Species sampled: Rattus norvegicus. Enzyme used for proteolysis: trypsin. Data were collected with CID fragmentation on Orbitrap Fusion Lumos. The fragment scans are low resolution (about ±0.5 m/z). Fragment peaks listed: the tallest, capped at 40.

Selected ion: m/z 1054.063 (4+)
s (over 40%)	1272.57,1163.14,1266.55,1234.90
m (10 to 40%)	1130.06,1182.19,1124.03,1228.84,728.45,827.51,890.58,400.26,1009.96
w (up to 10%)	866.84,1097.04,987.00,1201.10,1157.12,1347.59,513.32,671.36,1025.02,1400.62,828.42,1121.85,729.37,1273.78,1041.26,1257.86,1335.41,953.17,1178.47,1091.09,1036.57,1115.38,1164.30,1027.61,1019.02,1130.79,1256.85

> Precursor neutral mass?
4212.223 Da, which is the difference m/z − 1.00728 multiplied by 4.

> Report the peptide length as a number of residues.
Residues: 39.

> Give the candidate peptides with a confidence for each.
(tmt)-RHDGLPGLAVQWGAIGDVGIILEAMGTNDTVVGGTLPQR
Estimated probability: 0.98

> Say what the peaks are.
y3 400.26
y4 513.32
y6 671.36
y7 728.45
y7 isotope 729.37
y8 827.51
y8 isotope 828.42
b23+++ 866.84
b24+++ 890.58
y10 1027.61
b18++ 1036.57
b30+++ 1097.04
b20++ 1121.85
b31+++ 1130.06
b22++ 1234.90

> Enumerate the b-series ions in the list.
b18, b20, b22, b23, b24, b30 and b31.

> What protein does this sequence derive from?
Fatty acid synthase (Fasn, P12785), residues 2043 to 2081.